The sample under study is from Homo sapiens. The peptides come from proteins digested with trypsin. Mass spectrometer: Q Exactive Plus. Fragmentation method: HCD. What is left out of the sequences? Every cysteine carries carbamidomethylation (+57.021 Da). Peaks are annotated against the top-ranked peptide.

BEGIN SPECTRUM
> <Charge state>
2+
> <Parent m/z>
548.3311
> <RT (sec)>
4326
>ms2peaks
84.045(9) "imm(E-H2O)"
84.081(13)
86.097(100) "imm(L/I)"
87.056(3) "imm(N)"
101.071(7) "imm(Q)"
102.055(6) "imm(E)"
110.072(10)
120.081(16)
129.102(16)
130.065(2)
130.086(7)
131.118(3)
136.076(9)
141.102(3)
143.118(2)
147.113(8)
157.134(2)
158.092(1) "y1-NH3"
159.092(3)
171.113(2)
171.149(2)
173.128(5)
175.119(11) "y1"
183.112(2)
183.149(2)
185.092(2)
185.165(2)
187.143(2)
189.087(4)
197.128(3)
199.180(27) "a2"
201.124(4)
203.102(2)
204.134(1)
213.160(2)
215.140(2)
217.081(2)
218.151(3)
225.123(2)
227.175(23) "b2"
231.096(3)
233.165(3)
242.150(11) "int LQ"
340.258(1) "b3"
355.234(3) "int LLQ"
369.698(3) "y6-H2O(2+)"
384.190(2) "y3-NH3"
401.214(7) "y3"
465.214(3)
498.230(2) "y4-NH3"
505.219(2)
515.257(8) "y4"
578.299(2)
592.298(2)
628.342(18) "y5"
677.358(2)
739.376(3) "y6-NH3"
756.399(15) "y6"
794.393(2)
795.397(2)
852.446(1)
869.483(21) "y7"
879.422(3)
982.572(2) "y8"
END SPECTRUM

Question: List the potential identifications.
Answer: LLLQINPER 0.99

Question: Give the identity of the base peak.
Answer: m/z 86.097 is labelled imm(L/I), which refers to the immonium ion of leucine or isoleucine.

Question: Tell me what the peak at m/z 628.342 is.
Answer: The ion at m/z 628.342 is y5, corresponding to the last 5 residues (INPER), charge 1+.

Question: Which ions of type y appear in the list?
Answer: y1, y3, y4, y5, y6, y7 and y8.